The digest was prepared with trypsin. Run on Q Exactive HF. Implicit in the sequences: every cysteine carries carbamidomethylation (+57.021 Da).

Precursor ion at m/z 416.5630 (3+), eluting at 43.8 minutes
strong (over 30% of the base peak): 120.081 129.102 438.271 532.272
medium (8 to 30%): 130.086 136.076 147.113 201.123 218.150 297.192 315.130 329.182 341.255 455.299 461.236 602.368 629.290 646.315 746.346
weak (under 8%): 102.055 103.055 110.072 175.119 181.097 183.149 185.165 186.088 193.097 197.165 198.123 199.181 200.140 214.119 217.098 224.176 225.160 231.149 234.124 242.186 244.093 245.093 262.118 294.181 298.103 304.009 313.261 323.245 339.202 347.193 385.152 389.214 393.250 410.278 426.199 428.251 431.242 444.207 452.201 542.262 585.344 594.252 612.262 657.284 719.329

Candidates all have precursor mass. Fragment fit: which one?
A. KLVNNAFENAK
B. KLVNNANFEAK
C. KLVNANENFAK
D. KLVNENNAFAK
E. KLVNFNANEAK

KLVNFNANEAK, choice E. Ion matches (b and y): 6 for A, 6 for B, 5 for C, 5 for D and 10 for E.

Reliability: 0.99
Marked peaks: 120.081 -> Imm-F, 129.102 -> y1-18, 438.271 -> b4-17, 532.272 -> y5, 218.150 -> y2, 147.113 -> y1, 329.182 -> y3-18, 130.086 -> y1-17, 461.236 -> y4, 341.255 -> b3, 201.123 -> y2-17, 629.290 -> y6-17, 646.315 -> y6, 602.368 -> b5, 455.299 -> b4, 315.130 -> internal-ANE, 323.245 -> b3-18, 186.088 -> internal-NA, 242.186 -> b2, 347.193 -> y3, 444.207 -> y4-17, 262.118 -> internal-NF, 244.093 -> internal-NE, 585.344 -> b5-17, 224.176 -> b2-18, 234.124 -> internal-NF-28, 225.160 -> b2-17, 214.119 -> internal-VN, 313.261 -> a3, 102.055 -> Imm-E, 200.140 -> y2-18